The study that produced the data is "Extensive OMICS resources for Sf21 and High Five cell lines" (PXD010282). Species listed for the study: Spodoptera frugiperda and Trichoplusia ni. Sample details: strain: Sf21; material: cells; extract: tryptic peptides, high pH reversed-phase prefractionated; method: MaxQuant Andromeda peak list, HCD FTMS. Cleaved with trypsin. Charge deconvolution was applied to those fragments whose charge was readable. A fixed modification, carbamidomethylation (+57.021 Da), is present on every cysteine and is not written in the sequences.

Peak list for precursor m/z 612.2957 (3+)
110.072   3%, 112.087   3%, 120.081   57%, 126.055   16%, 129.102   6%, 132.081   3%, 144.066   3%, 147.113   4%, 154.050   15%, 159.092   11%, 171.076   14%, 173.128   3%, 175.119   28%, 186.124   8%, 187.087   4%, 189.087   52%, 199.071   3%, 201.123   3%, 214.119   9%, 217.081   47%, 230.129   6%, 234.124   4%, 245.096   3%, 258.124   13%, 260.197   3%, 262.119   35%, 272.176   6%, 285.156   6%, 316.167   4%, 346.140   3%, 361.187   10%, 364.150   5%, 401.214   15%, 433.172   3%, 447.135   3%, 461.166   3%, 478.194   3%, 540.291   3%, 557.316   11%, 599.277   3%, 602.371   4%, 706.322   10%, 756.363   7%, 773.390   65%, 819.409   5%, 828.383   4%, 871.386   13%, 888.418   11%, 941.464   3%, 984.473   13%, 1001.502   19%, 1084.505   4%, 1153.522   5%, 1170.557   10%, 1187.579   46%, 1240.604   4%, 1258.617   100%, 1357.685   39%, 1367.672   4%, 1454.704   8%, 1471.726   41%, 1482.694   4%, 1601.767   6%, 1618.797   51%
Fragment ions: 112.087 imm. R-NH3; 120.081 imm. F; 159.092 imm. W; 175.119 y1; 186.124 int NV-CO; 189.087 a2; 199.071 b2-H2O; 214.119 int NV; 217.081 b2; 230.129 int AW-CO; 234.124 int FN-CO; 258.124 int AW; 262.119 int FN; 285.156 int NVA; 346.140 b3-H2O; 361.187 int FNV; 364.150 b3; 401.214 y3; 461.166 b4-NH3; 478.194 b4; 540.291 y4-NH3; 557.316 y4; 756.363 y6-NH3; 773.390 y6; 871.386 y7-NH3; 888.418 y7; 984.473 y8-NH3; 1001.502 y8; 1170.557 y9-NH3; 1187.579 y9; 1240.604 y10-H2O; 1258.617 y10; 1357.685 y11; 1454.704 y12-NH3; 1471.726 y12; 1601.767 y13-NH3; 1618.797 y13
Peptide: SEFNVAWIDSERPER (prob. 99%)
Modified residues: none | Formula: C80H119N23O27 | Mass error: +0.4 ppm | Matched intensity: 84% | Bond coverage: 11 of 14 | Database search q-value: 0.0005 | Source protein: Acetyl-CoA carboxylase isoform X1 (LOC118280471, A0A9R0E1S2) | Neutral mass: 1833.865 Da | Order not shown by the fragments: S1-E2, S10-E11, P13-E14